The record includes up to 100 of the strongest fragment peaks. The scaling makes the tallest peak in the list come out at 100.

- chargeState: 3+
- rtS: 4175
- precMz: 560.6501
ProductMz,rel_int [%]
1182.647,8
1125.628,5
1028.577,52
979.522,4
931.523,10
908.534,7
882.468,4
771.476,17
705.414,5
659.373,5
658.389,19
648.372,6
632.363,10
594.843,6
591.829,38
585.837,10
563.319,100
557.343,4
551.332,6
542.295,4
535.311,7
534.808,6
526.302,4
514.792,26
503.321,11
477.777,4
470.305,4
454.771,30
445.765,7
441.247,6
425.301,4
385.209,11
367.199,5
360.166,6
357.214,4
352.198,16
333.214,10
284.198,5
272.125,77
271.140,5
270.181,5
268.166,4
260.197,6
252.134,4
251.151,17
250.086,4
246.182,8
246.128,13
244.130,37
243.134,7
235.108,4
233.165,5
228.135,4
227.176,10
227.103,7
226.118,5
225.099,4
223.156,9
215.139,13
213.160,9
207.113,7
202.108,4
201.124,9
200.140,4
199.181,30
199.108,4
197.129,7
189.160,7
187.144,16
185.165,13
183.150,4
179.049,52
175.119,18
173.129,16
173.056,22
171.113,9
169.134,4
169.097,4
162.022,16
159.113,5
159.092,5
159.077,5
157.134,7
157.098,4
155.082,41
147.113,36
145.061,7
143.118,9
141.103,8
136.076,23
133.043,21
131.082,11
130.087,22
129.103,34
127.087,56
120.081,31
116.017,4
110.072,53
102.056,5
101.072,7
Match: DGVLLGPPGK[+114.0429]EGLSVK - almost certain
Modifications: a diglycine remnant of ubiquitin on K10; Chemical formula: C74H126N20O24; Monoisotopic mass: 1678.9254 Da; Mass error: +1.8 ppm; Share of listed intensity explained: 42%; Bonds covered: 12 of 15; Species: Homo sapiens; Precursor neutral mass: 1678.928 Da; Stretches of unproven order: D1-G2, G9-K10, G12-L13
Peak assignments: [(147.113, "y1"), (246.182, "y2"), (333.214, "y3"), (503.321, "y5"), (632.363, "y6"), (931.523, "y8"), (1028.577, "y9"), (514.792, "y9^2"), (1125.628, "y10"), (563.319, "y10^2"), (1182.647, "y11"), (591.829, "y11^2"), (648.372, "y12^2"), (173.056, "b2"), (272.125, "b3"), (385.209, "b4"), (129.103, "y1-H2O"), (130.087, "y1-NH3"), (215.139, "y4-NH3^2"), (367.199, "b4-H2O"), (145.061, "a2"), (244.130, "a3"), (357.214, "a4"), (252.134, "int GPP"), (268.166, "int LGP"), (270.181, "int GVL"), (284.198, "int LLG"), (542.295, "int K[+114.0429]EGL"), (102.056, "imm E")]

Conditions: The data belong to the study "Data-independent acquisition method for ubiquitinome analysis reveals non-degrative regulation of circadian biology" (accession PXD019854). The material is from Homo sapiens. The sample: strain: U2OS; material: cells; treatment: MG132 (proteasome inhibitor); dose: 10 µM; time: 4 h; medium: DMEM with 10% fetal bovine serum; extract: diGly (K-ε-GG) antibody enrichment; fraction: pool P1. The protease here was trypsin. The fragmentation method was HCD, and the measurements were made on Q Exactive.